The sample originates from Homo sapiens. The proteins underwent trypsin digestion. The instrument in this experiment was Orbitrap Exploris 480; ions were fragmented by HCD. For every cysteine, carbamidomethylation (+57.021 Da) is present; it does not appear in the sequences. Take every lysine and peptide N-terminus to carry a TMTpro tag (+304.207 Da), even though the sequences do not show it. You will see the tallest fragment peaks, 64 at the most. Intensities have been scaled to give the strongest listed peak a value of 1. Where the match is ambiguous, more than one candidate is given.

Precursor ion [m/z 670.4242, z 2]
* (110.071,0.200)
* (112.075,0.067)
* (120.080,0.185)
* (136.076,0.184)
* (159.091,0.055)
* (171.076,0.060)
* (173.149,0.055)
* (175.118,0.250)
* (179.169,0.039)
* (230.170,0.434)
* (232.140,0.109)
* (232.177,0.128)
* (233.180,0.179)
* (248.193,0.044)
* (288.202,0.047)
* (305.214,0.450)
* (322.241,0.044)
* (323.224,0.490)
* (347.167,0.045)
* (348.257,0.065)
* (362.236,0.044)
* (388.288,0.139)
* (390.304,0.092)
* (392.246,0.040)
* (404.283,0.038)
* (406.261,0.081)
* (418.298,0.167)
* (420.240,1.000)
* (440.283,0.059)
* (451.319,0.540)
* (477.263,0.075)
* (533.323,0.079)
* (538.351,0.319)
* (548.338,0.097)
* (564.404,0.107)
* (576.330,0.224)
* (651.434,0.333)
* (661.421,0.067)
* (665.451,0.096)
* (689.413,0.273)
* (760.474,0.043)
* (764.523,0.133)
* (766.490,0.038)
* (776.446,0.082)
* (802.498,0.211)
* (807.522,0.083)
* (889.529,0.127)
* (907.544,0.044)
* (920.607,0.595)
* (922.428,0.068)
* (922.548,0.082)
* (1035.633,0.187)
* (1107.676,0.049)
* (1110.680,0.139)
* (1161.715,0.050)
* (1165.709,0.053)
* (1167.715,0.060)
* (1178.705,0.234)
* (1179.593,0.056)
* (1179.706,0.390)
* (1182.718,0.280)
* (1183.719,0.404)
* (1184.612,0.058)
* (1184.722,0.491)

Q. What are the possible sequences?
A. N[Deamidated]GVILSK
ID confidence: 99%
Alternatives: none

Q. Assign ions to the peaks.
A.
- intact tag, 305.214
- a1, 392.246
- b1, 420.240
- y1, 451.319
- b2, 477.263
- y2, 538.351
- a3, 548.338
- b3, 576.330
- y3, 651.434
- parent-H2O(2+), 661.421
- b4, 689.413
- y4, 764.523
- b5, 802.498
- b6, 889.529
- y6, 920.607

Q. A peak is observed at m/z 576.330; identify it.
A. It is b3 at m/z 576.330: the first 3 residues (NGV), charge 1+.

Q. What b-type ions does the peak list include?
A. b1, b2, b3, b4, b5 and b6.

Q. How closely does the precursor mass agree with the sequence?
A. -2.2 ppm, based on a calculated m/z of 670.4257.